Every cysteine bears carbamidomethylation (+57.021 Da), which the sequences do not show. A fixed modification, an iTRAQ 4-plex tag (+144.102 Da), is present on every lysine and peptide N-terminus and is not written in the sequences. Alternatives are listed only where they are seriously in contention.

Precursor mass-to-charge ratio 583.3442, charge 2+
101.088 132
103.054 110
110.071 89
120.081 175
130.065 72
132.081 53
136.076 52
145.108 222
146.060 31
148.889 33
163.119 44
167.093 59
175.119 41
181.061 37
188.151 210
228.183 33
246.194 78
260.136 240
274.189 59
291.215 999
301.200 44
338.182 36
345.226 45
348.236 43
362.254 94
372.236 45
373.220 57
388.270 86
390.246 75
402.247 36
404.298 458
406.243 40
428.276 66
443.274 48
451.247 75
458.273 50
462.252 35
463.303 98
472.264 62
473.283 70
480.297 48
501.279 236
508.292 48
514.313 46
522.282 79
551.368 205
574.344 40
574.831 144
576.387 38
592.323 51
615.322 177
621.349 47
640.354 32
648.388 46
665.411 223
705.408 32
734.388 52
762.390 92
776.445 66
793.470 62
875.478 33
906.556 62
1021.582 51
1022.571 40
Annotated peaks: 291.215 [y1] | 404.298 [y2] | 260.136 [b1] | 501.279 [b3] | 665.411 [y4] | 145.108 [tag ion] | 551.368 [y3] | 615.322 [b4] | 120.081 [imm F] | 574.831 [precursor-17^2+] | 762.390 [b5] | 473.283 [a3] | 776.445 [y5-17] | 793.470 [y5] | 906.556 [y6] | 274.189 [y1-17] | 373.220 [b2] | 648.388 [y4-17] | 345.226 [a2] | 574.344 [precursor-18^2+] | 875.478 [b6]
Suggested sequence: DLQNFLK
Reliability: 99%
Elemental formula: C48[13C]6H88N12[15N]2O14
Calculated mass: 1164.6746 Da
Precursor mass error: -0.7 ppm
Matched intensity: 59%
Cleavages seen: 6 of 6
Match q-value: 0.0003
Organism: Homo sapiens

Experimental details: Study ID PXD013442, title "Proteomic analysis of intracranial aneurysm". Material from Homo sapiens was analysed. Sample details: material: brain vessel tissue; groups in itraq mix: control and three intracranial aneurysm subgroups (pooled). Peptides were generated by digestion with trypsin. Instrument = LTQ Orbitrap; fragmentation = HCD.